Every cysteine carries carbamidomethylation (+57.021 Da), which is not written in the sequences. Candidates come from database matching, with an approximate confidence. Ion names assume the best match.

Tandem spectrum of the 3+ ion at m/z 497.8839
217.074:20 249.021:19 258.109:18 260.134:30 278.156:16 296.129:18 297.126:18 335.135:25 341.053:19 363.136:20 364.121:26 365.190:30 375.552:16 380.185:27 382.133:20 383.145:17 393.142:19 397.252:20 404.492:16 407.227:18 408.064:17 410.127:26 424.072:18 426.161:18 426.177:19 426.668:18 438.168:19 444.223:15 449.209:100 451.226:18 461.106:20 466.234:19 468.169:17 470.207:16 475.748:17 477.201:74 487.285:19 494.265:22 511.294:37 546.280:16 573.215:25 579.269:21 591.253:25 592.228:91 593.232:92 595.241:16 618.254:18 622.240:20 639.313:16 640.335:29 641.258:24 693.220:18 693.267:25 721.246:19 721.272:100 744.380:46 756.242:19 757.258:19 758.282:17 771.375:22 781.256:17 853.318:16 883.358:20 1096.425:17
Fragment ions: 397.25 -> y3 | 511.29 -> y4 | 640.34 -> y5 | 771.38 -> y6 | 477.20 -> b4 | 592.23 -> b5 | 721.27 -> b6 | 494.27 -> y4-NH3 | 449.21 -> a4 | 364.12 -> int. HDE-H2O | 365.19 -> int. NHL | 382.13 -> int. HDE
Possible peptides:
1) (-17.03)-QDIHDEMENHLK, 99%
Cleavages seen: 6 of 11
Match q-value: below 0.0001
Neutral mass: 1490.630 Da
Stretches of unproven order: Q1-H4, H10-K12

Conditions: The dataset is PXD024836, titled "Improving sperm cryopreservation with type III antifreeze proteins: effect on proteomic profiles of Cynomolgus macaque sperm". Digestion protease: trypsin. Recorded on timsTOF Pro.